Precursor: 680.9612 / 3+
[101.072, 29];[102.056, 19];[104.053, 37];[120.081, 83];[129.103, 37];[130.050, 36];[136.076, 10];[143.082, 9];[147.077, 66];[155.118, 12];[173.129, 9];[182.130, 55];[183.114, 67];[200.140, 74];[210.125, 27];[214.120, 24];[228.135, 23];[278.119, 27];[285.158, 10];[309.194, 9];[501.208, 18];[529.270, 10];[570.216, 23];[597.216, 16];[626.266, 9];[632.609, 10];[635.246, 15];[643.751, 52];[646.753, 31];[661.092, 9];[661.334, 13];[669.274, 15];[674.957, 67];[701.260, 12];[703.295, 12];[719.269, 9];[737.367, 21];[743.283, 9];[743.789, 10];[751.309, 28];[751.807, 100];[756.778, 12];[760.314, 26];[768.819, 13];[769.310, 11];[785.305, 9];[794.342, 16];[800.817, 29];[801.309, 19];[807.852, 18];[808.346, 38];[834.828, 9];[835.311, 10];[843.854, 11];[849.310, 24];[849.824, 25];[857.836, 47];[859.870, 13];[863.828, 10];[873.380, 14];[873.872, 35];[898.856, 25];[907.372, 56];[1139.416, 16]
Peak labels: 147.077 (y_1) | 278.119 (y_2) | 1139.416 (y_9) | 228.135 (b_2) | 130.050 (y_1-NH3) | 210.125 (b_2-H2O) | 309.194 (b_3-H2O) | 737.367 (b_7-H2O) | 101.072 (a_1) | 200.140 (a_2) | 674.957 (parent-H2O+++) | 285.158 (int(VNA)) | 104.053 (immonium M) | 120.081 (immonium F) | 136.076 (immonium Y)
Putative peptide: QVVNAQDFPYFGDLMMQ + a potassium ion in place of a proton (+37.956 Da) (site open) (40%)

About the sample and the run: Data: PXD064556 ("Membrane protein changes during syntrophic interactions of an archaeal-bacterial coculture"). Organisms in this study: Nitratidesulfovibrio vulgaris str. Hildenborough and Methanococcus maripaludis S2. Conditions of this sample: material: whole cells; medium: CCMA medium, anaerobic, 37 °C; time: stationary phase. The proteins had been digested by trypsin. Run on Orbitrap Exploris 480, fragmented with HCD.